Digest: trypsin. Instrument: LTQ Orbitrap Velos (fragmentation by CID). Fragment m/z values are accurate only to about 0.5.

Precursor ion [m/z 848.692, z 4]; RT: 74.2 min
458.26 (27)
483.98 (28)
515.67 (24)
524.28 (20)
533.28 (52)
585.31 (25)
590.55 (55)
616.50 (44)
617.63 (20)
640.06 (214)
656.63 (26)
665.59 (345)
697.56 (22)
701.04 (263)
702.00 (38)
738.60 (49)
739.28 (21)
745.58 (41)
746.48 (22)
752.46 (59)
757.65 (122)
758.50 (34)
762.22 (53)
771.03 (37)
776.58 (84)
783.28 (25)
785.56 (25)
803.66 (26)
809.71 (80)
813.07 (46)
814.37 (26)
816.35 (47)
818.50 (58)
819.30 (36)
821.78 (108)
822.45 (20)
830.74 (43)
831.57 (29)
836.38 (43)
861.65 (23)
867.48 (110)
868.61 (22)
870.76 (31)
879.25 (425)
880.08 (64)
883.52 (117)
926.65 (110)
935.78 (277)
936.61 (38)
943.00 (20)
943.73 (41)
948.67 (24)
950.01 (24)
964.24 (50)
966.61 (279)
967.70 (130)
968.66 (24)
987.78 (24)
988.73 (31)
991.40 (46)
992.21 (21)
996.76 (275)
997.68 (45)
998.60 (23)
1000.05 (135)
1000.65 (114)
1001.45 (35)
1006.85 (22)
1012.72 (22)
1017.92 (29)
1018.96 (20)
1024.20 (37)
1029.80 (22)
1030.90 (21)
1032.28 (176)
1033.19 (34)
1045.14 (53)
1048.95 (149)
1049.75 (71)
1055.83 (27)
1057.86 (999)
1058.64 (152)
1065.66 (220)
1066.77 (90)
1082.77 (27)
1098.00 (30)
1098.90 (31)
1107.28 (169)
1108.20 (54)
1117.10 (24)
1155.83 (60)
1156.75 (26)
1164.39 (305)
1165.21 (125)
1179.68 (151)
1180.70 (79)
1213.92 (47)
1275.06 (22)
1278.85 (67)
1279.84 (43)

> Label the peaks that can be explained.
616.50 y5 | 745.58 y6 | 665.59 y12^2 | 701.04 y13^2 | 757.65 y14^2 | 821.78 y15^2 | 879.25 y16^2 | 935.78 y17^2 | 1057.86 y19^2 | 1107.28 y20^2 | 1164.39 y21^2 | 776.58 y21^3 | 524.28 b5 | 752.46 b7 | 867.48 b8 | 966.61 b9 | 1065.66 b10 | 1179.68 b11 | 1278.85 b12 | 640.06 b12^2 | 996.76 b18^2 | 1032.28 b19^2 | 926.65 y17-18^2 | 809.71 b15-18^2 or y22^3 | 1000.05 y18^2 or y27^3 | 617.63 y5 isotope | 746.48 y6 isotope | 868.61 b8 isotope | 967.70 b9 isotope | 1066.77 b10 isotope | 1180.70 b11 isotope | 1279.84 b12 isotope

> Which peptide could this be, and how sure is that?
LPLAEEVDVVNVDELDQLAGQDGKVEINELK
Conf.: 0.99

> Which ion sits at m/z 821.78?
mz=821.78; ion=y15^2; description=the last 15 residues (QLAGQDGKVEINELK), charge 2+

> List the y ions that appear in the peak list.
y5, y6, y12, y13, y14, y15, y16, y17, y19, y20 and y21.